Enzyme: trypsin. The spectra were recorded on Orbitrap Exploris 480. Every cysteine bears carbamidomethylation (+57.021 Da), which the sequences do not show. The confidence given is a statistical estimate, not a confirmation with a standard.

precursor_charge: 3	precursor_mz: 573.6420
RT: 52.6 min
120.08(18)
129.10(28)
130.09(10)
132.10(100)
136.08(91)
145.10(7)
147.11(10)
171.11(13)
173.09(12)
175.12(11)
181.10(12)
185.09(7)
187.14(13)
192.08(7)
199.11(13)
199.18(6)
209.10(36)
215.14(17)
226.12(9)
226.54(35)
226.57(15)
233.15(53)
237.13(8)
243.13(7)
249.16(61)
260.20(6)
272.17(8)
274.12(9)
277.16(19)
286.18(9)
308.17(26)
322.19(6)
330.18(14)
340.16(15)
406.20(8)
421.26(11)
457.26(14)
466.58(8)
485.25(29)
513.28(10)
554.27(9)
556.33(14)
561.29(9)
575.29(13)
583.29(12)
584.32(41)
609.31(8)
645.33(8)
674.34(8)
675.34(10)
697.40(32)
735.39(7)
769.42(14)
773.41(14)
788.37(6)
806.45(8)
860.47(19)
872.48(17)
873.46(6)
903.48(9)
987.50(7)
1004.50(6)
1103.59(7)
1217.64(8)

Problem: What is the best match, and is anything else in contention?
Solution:
1. YIAHVIYKDNPTATL - 0.99

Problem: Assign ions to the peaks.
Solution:
132.10  y1
136.08  Imm-Y
145.10  internal-TA-CO
171.11  internal-PT-CO
173.09  internal-TA
181.10  internal-PT-H2O
199.11  internal-PT
209.10  internal-AH
215.14  y2-H2O
233.15  y2
237.13  internal-HV
249.16  a2
277.16  b2
286.18  y3-H2O
308.17  internal-AHV
322.19  internal-IAH
330.18  b3-H2O
421.26  internal-IAHV
457.26  a4
485.25  b4
513.28  internal-HVIY
556.33  a5
584.32  b5
609.31  b10++
697.40  b6
769.42  y14-H2O++
860.47  b7
1004.50  y9-H2O
1103.59  b9
1217.64  b10

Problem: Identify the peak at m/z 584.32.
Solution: The ion b5 accounts for m/z 584.32: the first 5 residues (YIAHV), charge 1+.

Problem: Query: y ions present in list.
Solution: y1 and y2.

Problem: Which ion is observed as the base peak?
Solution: m/z 132.10 is y1: the last residue (L), charge 1+.